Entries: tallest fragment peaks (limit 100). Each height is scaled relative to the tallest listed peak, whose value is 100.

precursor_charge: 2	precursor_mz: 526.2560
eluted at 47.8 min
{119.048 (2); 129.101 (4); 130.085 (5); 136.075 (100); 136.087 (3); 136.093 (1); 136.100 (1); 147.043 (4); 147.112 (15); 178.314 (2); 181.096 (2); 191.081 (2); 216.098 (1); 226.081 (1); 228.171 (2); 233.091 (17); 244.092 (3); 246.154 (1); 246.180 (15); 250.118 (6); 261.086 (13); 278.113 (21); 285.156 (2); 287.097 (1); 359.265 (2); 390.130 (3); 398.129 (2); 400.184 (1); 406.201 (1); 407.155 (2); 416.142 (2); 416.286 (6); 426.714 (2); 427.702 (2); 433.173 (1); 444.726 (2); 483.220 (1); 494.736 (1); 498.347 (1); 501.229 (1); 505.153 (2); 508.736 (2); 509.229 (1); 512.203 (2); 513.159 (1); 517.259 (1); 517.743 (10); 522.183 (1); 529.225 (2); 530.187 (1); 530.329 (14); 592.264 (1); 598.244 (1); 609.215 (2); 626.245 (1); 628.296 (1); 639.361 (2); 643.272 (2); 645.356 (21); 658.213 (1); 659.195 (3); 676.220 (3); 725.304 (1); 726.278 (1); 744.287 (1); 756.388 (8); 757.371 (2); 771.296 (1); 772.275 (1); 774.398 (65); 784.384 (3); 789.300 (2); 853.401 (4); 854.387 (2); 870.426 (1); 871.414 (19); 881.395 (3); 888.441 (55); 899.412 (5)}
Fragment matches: {"147.112": "y1 +K", "246.180": "y2 +V", "359.265": "y3 +I", "416.286": "y4 +G", "530.329": "y5 +N", "645.356": "y6 +D", "774.398": "y7 +E", "888.441": "y8 +N", "444.726": "y8²⁺", "278.113": "b2 +YN", "407.155": "b3 +E", "522.183": "b4 +D", "129.101": "y1-H2O", "130.085": "y1-NH3", "228.171": "y2-H2O", "756.388": "y7-H2O", "757.371": "y7-NH3", "870.426": "y8-H2O", "871.414": "y8-NH3", "261.086": "b2-NH3", "390.130": "b3-NH3", "505.153": "b4-NH3", "676.220": "b6-NH3", "789.300": "b7-NH3", "250.118": "a2", "517.743": "precursor-NH3²⁺", "216.098": "internal NE-CO", "226.081": "internal NE-H2O", "244.092": "internal NE", "285.156": "internal NGI", "287.097": "internal DNG", "400.184": "internal DNGI", "416.142": "internal EDNG", "136.075": "imm(Y)"}
ID: YNEDNGIVK
Conf.: high
Modifications: none
Calculated mass: 1050.4982 Da
Intensity explained: 81%
Backbone bonds with an ion: 8 of 8
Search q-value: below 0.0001
Order taken from the database: none

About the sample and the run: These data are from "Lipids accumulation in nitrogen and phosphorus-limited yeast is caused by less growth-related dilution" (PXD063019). Species in the dataset: Yarrowia lipolytica and Rhodotorula toruloides. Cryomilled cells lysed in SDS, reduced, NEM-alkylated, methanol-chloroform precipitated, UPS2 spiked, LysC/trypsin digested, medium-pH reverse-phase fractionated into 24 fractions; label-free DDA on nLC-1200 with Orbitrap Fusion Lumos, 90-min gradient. The enzyme used for digestion was trypsin. Precursor fragmentation: HCD.